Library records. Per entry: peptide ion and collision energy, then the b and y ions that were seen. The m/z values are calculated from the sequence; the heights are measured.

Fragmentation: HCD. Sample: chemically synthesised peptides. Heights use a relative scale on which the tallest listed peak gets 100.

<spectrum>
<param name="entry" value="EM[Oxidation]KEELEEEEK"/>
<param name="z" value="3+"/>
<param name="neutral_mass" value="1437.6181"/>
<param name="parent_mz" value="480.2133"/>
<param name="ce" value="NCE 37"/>
<productMz>147.113 276.155 277.085 388.687 405.198 534.241 581.777 663.283 776.367 905.410 1034.452</productMz>
<int>69 83 3 2 34 83 5 100 19 5 5</int>
<label>"y1" "y2" "b2" "y6²⁺" "y3" "y4" "y9²⁺" "y5" "y6" "y7" "y8"</label>
</spectrum>

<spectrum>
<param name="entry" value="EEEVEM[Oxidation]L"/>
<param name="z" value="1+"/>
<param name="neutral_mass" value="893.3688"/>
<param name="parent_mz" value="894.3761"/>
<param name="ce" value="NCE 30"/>
<productMz>132.102 279.137 388.135 408.180 487.203 507.248 616.246 763.281</productMz>
<int>4 100 96 42 40 14 23 8</int>
<label>"y1" "y2" "b3" "y3" "b4" "y4" "b5" "b6"</label>
</spectrum>

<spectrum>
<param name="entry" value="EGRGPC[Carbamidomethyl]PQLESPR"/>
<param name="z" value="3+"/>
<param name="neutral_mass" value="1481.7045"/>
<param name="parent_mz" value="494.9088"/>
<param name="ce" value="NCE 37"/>
<productMz>175.119 272.172 329.142 343.172 359.204 377.669 400.194 413.725 441.698 488.246 601.330 657.277 677.338 729.389 754.330 826.442 882.389</productMz>
<int>17 14 5 8 45 4 6 10 2 72 100 52 3 26 1 45 12</int>
<label>"y1" "y2" "b6²⁺" "b3" "y3" "b7²⁺" "b4" "y7²⁺" "b8²⁺" "y4" "y5" "b6" "y12²⁺" "y6" "b7" "y7" "b8"</label>
</spectrum>

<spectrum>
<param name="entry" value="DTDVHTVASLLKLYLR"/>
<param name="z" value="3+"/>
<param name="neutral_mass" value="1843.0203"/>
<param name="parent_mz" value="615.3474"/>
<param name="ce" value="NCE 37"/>
<productMz>175.119 217.082 288.203 332.109 346.726 403.268 431.177 451.266 459.810 503.326 538.845 564.350 568.236 588.379 638.903 669.284 692.445 707.432 756.967 768.352 805.529 814.480 839.389 918.614 926.421 1005.646 1039.505 1076.683 1152.589 1175.751 1276.799</productMz>
<int>28 15 9 32 15 6 2 46 2 4 7 100 13 4 11 18 73 12 1 11 32 2 14 7 10 9 2 14 2 8 5</int>
<label>"y1" "b2" "y2" "b3" "y5²⁺" "y6²⁺" "b4" "y3" "y7²⁺" "y8²⁺" "y9²⁺" "y4" "b5" "y10²⁺" "y11²⁺" "b6" "y5" "y12²⁺" "y13²⁺" "b7" "y6" "y14²⁺" "b8" "y7" "b9" "y8" "b10" "y9" "b11" "y10" "y11"</label>
</spectrum>

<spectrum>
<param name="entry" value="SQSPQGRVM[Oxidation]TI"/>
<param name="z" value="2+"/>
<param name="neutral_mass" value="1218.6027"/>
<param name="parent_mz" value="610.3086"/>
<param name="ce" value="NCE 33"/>
<productMz>132.102 216.098 233.150 303.130 380.185 410.721 459.247 502.763 635.354 692.376 741.364 820.435 840.432 917.487 987.468 1004.519</productMz>
<int>3 100 15 36 3 2 64 10 2 27 7 19 4 83 8 58</int>
<label>"y1" "b2" "y2" "b3" "y3" "y7²⁺" "y8²⁺" "y9²⁺" "y5" "y6" "b7" "y7" "b8" "y8" "b9" "y9"</label>
</spectrum>

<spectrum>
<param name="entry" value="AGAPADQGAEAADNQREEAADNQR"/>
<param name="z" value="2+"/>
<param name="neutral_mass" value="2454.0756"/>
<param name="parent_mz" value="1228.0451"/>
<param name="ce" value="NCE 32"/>
<productMz>175.119 417.220 674.322 794.359 986.939 1125.481 1330.609</productMz>
<int>8 83 17 17 100 8 25</int>
<label>"y1" "y3" "y6" "y14²⁺" "y18²⁺" "b13" "y11"</label>
</spectrum>

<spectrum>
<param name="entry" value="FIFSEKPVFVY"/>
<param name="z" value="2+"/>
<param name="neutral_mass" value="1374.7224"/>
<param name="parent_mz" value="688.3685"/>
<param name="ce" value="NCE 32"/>
<productMz>182.081 261.160 281.150 408.228 428.218 495.260 624.339 752.434 849.451 881.477 948.519 968.509 1095.587 1115.577 1194.656 1228.661</productMz>
<int>83 100 35 15 5 5 46 24 3 8 36 24 54 49 6 3</int>
<label>"y1" "b2" "y2" "b3" "y3" "b4" "y5" "y6" "b7" "y7" "b8" "y8" "b9" "y9" "b10" "y10"</label>
</spectrum>

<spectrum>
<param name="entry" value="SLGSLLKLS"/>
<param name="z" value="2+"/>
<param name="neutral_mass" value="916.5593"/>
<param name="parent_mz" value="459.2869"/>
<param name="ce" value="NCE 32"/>
<productMz>106.050 201.123 219.134 258.145 345.177 347.229 350.224 458.261 460.313 571.345 573.397 660.429 699.440 717.451 812.524 830.535</productMz>
<int>18 100 14 75 4 70 3 6 32 6 12 7 19 84 6 3</int>
<label>"y1" "b2" "y2" "b3" "b4" "y3" "b7²⁺" "b5" "y4" "b6" "y5" "y6" "b7" "y7" "b8" "y8"</label>
</spectrum>

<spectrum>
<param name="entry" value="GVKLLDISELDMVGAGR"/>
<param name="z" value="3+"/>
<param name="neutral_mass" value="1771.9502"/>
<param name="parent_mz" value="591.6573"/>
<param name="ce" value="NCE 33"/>
<productMz>157.097 175.119 230.137 232.140 285.192 295.658 303.178 360.199 398.276 413.755 459.267 478.277 511.360 590.308 626.387 705.335 739.471 818.419 826.503 947.461 955.546 1034.494 1068.630 1183.657 1314.697</productMz>
<int>2 7 2 6 2 2 10 100 10 2 57 2 13 47 21 69 16 23 5 7 19 5 2 12 3</int>
<label>"b2" "y1" "y5²⁺" "y2" "b3" "y6²⁺" "y3" "y4" "b4" "b8²⁺" "y5" "b9²⁺" "b5" "y6" "b6" "y7" "b7" "y8" "b8" "y9" "b9" "y10" "b10" "b11" "b12"</label>
</spectrum>

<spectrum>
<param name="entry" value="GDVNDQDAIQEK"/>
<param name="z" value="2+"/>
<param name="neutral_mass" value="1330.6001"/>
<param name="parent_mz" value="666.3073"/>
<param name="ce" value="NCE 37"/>
<productMz>147.113 173.056 272.124 276.155 404.214 501.194 517.298 588.335 703.362 831.421 946.448 1060.491</productMz>
<int>42 29 26 62 100 11 73 80 76 32 44 38</int>
<label>"y1" "b2" "b3" "y2" "y3" "b5" "y4" "y5" "y6" "y7" "y8" "y9"</label>
</spectrum>